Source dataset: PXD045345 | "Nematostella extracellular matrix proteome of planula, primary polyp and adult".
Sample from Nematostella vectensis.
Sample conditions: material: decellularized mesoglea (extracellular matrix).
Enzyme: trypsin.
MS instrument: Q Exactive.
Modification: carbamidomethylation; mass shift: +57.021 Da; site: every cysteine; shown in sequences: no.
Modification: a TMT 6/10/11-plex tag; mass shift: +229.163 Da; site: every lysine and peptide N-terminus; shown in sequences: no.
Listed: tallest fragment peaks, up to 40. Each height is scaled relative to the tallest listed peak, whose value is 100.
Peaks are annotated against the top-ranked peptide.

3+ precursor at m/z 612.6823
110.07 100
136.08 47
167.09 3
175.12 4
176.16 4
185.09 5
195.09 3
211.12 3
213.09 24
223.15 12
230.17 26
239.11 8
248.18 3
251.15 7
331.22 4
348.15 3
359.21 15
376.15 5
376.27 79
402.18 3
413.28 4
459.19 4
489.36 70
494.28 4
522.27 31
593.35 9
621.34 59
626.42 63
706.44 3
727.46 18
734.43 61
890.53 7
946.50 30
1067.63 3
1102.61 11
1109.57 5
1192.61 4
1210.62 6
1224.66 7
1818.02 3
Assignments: {"y1": 376.27, "y2": 489.36, "y3": 626.42, "y4": 727.46, "y5": 890.53, "y7": 1102.61, "b1": 359.21, "b2": 522.27, "b3": 621.34, "b4": 734.43, "b6": 946.50, "b7": 1109.57, "b8": 1210.62, "b8-18": 1192.61, "a1": 331.22, "a2": 494.28, "a3": 593.35, "int. PD-28": 185.09, "int. TH-28": 211.12, "int. PD": 213.09, "int. HI-28": 223.15, "int. TH": 239.11, "int. HI": 251.15, "int. PDY": 376.15, "int. YTH": 402.18, "immonium H": 110.07, "immonium Y": 136.08, "tag ion": 230.17}
Assignment: EYVLPDYTHIK, probability 99%
Chemical formula: C81[13C]8H136N16[15N]2O23 | Theoretical neutral mass: 1835.0235 Da | Precursor mass error: +0.9 ppm | Backbone bonds with an ion: 9 of 10 | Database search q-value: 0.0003 | Neutral mass: 1835.025 Da | Order taken from the database: P5-D6